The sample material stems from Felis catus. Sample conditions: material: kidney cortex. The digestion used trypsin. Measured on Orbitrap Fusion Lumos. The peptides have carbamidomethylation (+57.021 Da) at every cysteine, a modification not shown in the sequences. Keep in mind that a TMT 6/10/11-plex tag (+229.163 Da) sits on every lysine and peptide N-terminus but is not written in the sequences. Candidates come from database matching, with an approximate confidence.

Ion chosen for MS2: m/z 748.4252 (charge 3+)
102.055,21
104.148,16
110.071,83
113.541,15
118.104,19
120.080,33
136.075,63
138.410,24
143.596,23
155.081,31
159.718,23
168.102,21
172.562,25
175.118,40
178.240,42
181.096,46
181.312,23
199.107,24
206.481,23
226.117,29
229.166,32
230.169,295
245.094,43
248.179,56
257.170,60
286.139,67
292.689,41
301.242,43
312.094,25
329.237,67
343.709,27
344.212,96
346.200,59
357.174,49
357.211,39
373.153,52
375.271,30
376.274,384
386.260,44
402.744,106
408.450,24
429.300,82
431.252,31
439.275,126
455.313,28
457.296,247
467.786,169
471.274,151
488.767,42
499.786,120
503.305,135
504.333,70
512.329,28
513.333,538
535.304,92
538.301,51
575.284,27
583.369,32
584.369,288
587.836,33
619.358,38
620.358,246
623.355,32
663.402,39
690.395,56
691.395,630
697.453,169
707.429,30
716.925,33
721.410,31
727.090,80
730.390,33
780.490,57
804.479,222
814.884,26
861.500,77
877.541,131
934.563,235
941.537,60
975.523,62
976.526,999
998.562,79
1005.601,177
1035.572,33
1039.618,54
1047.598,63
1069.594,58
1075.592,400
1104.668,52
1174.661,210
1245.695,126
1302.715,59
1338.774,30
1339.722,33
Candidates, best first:
1) NIYAIGDVVAGPM(+15.99)LAHK (98%)
Modifications: oxidation on M13 | Molecular formula: C96[13C]8H169N23[15N]2O27S | Calculated mass: 2242.2550 Da | Mass error: -0.5 ppm | Matched intensity: 80% | Backbone bonds with an ion: 15 of 16 | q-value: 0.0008 | Protein match: Dihydrolipoyl dehydrogenase (DLD, A0ABI7X6D9) | Position in protein: 349-365 | Neutral mass: 2242.254 Da | Residues whose order the peaks leave open: P12-M13
Interpreted peaks: 376.274: y1 | 513.333: y2 | 257.170: y2++ | 584.369: y3 | 292.689: y3++ | 697.453: y4 | 941.537: y6 | 471.274: y6++ | 998.562: y7 | 499.786: y7++ | 1069.594: y8 | 535.304: y8++ | 344.212: b1 | 457.296: b2 | 620.358: b3 | 691.395: b4 | 804.479: b5 | 861.500: b6 | 976.526: b7 | 1075.592: b8 | 1174.661: b9 | 1245.695: b10 | 1302.715: b11 | 780.490: y5-CH4SO | 877.541: y6-CH4SO | 439.275: y6-CH4SO++ | 934.563: y7-CH4SO | 467.786: y7-CH4SO++ | 1005.601: y8-CH4SO | 503.305: y8-CH4SO++ | 1104.668: y9-CH4SO | 429.300: a2 | 663.402: a4 | 1047.598: a8 | 727.090: prec-CH4SO+++ | 155.081: internal GP | 226.117: internal AGP | 245.094: internal PM(+15.99) | 286.139: internal IGD | 357.174: internal AIGD | 373.153: internal AGPM(+15.99) | 110.071: imm H | 136.075: imm Y | 230.169: tag ion